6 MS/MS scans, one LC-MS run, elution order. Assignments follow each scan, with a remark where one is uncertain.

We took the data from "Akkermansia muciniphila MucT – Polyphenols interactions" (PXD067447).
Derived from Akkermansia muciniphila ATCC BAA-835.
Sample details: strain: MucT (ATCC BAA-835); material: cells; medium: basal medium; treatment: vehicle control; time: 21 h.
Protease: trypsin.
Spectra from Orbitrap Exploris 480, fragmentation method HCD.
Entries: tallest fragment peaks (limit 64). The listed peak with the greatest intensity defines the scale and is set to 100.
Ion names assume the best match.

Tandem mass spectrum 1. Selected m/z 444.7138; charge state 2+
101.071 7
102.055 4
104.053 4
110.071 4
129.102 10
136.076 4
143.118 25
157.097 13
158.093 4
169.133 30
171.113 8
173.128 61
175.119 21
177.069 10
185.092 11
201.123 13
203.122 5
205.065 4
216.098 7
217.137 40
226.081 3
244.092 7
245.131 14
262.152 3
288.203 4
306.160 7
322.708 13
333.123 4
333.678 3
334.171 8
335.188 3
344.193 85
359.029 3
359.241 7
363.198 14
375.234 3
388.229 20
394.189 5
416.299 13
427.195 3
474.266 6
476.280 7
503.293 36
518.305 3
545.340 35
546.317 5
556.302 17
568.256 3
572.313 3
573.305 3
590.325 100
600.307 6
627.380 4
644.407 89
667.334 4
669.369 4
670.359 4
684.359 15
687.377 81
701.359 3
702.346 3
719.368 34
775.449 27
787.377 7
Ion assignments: y1 +R = 175.119, y2 +M = 306.160, y4 +LH = 556.302, y5 +Q = 684.359, y6 +C = 787.377, y6(2+) = 394.189, b2 +TC = 205.065, b3 +Q = 333.123, y1-NH3 = 158.093, y5-NH3 = 667.334, y5-NH3(2+) = 334.171, a2 = 177.069, imm Q = 101.071, imm M = 104.053, imm H = 110.071
Hits: {"TCQLHMR": 0.65}

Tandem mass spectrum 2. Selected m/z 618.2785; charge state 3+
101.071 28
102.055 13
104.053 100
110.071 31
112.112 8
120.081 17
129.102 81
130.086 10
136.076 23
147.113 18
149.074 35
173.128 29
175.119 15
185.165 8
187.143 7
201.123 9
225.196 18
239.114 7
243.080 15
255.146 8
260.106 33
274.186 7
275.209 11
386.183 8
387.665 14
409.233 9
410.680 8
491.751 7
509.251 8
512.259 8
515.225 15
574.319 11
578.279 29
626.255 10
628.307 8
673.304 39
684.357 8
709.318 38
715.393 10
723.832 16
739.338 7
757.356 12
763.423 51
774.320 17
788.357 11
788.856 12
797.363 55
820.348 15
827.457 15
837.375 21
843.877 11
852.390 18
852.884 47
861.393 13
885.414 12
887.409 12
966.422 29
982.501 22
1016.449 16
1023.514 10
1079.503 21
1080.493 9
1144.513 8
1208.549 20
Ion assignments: no assignments
Hits: no peptide assigned

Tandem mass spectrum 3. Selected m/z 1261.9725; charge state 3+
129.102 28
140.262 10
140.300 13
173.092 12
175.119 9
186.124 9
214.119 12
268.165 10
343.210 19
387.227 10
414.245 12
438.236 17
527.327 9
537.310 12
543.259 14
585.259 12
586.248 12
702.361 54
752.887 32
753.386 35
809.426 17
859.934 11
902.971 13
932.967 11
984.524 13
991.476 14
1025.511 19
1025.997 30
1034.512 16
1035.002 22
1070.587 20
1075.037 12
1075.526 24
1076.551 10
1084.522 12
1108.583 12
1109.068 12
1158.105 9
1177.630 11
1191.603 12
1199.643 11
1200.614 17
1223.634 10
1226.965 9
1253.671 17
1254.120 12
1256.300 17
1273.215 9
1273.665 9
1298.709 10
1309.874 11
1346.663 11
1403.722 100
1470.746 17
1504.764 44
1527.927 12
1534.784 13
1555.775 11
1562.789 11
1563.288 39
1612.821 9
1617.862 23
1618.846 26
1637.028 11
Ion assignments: y1 +R = 175.119, y3 +PA = 343.210, y4 +A = 414.245, y5 +L = 527.327, y10 = 1177.630, y12 +PE = 1403.722, y12(2+) = 702.361, y13 +T = 1504.764, y13(2+) = 752.887, y14 +I = 1617.862, y14(2+) = 809.426, y27(2+) = 1562.789, b4 = 387.227, b14 = 1555.775, b15(2+) +Y = 859.934, b18(2+) +FDS = 1034.512, b3-H2O = 268.165, b5-H2O = 543.259, b18-NH3(2+) = 1025.997, b19-H2O(2+) = 1075.037, b19-NH3(2+) = 1075.526, prec-NH3(3+) = 1256.300, y13(2+) isotope = 753.386, y27(2+) isotope = 1563.288
Hits: {"VSVTC[+71.0371]VGPENRITQYFDSVITPETYEKELAPAR": 0.40}

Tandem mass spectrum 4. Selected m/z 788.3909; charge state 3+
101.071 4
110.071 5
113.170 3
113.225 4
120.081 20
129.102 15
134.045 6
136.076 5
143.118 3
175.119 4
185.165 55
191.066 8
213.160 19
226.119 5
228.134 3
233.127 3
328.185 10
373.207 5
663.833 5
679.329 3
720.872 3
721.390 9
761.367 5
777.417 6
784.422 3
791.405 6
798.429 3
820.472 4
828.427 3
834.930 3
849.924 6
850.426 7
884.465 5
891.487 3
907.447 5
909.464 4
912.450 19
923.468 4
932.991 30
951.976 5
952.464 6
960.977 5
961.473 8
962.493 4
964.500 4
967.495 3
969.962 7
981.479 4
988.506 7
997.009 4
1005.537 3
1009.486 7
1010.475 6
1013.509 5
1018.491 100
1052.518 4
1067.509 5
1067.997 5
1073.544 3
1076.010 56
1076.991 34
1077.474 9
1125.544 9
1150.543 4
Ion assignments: y1 +D = 134.045, y2 +G = 191.066, y16(2+) = 912.450, y17(2+) +D = 969.962, y18(2+) +P = 1018.491, y18(3+) = 679.329, y19(2+) +D = 1076.010, y20(2+) +V = 1125.544, b2 +LV = 213.160, b3 +D = 328.185, b18(2+) = 1013.509, y18-H2O(2+) = 1009.486, a2 = 185.165, imm Q = 101.071, imm F = 120.081
Hits: {"LVDPDC[+71.0371]QLVRTARDLGVCFGD": 0.30}

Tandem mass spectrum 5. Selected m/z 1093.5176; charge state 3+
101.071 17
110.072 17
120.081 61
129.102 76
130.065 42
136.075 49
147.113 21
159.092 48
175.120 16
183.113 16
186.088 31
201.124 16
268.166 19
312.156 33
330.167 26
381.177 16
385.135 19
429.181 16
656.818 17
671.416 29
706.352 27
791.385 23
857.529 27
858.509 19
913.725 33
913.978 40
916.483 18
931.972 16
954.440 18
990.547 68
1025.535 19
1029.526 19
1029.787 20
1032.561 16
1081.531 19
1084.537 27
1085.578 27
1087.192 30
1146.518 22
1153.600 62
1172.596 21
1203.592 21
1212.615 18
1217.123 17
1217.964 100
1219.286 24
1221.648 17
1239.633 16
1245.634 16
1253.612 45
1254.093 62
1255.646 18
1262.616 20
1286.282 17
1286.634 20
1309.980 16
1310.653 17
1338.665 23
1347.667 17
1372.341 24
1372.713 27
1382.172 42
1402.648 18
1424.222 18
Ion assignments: y1 +K = 147.113, y7 = 858.509, y10 +QAD = 1172.596, y12 +AE = 1372.713, y16(2+) = 931.972, y20(2+) = 1146.518, y22(2+) +TI = 1253.612, y24(2+) +GI = 1338.665, y25(2+) +S = 1382.172, y1-H2O = 129.102, b4-H2O = 385.135, imm Q = 101.071, imm F = 120.081, imm W = 159.092
Hits: {"Q[+0.9840]GDTISGITIEDNADDLFAEQADRIAAWNK": 0.45, "QGDTISGITIEDNADDLFAEQADRIAAWNK as its M+1 isotope": 0.30, "QGDTISGITIEDN[+0.9840]ADDLFAEQADRIAAWNK": 0.05}
A deamidated peptide is hard to tell from a heavier isotope of the unmodified one.

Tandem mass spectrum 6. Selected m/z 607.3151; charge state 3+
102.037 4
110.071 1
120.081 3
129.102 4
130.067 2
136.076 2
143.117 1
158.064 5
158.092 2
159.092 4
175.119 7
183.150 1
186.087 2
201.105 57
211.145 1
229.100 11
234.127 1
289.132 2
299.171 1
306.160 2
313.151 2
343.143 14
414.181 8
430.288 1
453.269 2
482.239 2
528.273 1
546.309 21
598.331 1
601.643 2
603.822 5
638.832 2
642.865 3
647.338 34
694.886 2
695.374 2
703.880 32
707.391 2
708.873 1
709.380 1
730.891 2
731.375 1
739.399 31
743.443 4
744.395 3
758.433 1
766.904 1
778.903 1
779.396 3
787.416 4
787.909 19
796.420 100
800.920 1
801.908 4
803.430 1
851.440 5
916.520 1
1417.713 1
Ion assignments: y1 +R = 175.119, y3 +VR = 430.288, y7(2+) = 453.269, y8(2+) +W = 546.309, y9(2+) +D = 603.822, y10(2+) +S = 647.338, y11(2+) +L = 703.880, y12(2+) +A = 739.399, y13(2+) +N = 796.420, b2 +[+26.0157]-CV = 229.100, b3 +N = 343.143, b4 +A = 414.181, y1-NH3 = 158.092, y12-NH3(2+) = 730.891, y13-H2O(2+) = 787.416, y13-NH3(2+) = 787.909, a1 = 102.037, a2 = 201.105, prec-NH3(3+) = 601.643, NA internal = 186.087, NAL internal = 299.171, imm F = 120.081, imm W = 159.092
Hits: {"[+26.0157]-CVNALSDWFKAEVRR": 0.85}
Modifications: an acetaldehyde adduct on the N-terminus
Calculated mass: 1818.9199 Da
Share of listed intensity explained: 84%
Protein: DNA gyrase subunit B (gyrB, B2URM5)
Residues whose order the peaks leave open: C1-V2, F9-E12, V13-R14